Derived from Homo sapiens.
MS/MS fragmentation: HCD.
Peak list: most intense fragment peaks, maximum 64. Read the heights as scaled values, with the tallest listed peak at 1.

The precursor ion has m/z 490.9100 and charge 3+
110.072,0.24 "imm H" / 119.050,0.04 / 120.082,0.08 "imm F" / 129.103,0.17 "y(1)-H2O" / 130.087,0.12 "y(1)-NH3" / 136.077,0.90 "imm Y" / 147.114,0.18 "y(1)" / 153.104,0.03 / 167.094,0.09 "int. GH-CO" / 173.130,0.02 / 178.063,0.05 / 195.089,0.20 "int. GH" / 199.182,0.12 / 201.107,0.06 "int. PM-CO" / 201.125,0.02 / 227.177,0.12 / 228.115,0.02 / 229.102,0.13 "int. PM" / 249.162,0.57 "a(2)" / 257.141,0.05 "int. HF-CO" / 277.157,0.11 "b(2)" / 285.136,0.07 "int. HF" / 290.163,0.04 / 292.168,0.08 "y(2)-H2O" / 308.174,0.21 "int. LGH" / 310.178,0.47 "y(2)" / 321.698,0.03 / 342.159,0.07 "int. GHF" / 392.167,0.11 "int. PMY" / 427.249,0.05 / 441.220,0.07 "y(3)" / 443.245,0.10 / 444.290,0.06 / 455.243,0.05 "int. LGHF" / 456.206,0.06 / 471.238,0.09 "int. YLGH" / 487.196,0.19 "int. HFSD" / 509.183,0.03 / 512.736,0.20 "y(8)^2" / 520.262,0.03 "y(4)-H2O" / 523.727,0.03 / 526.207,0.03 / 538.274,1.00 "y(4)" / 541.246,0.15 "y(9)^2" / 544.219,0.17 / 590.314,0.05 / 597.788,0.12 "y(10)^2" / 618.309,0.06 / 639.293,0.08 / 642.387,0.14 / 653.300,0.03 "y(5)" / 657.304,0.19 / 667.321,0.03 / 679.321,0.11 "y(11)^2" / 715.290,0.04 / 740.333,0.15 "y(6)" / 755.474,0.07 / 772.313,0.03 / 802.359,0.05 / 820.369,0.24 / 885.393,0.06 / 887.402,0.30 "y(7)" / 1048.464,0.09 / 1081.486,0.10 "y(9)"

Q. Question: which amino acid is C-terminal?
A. Lysine, symbol K.

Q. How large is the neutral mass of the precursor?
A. It comes to 1469.708 Da, via (m/z − 1.00728) × 3.

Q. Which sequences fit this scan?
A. IYLGHFSDPMYK - 0.99

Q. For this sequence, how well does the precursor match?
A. The calculated value is m/z 490.9077, and the resulting error is +4.7 ppm.

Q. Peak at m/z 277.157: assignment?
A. The ion b(2) accounts for m/z 277.157: the first 2 residues (IY), charge 1+.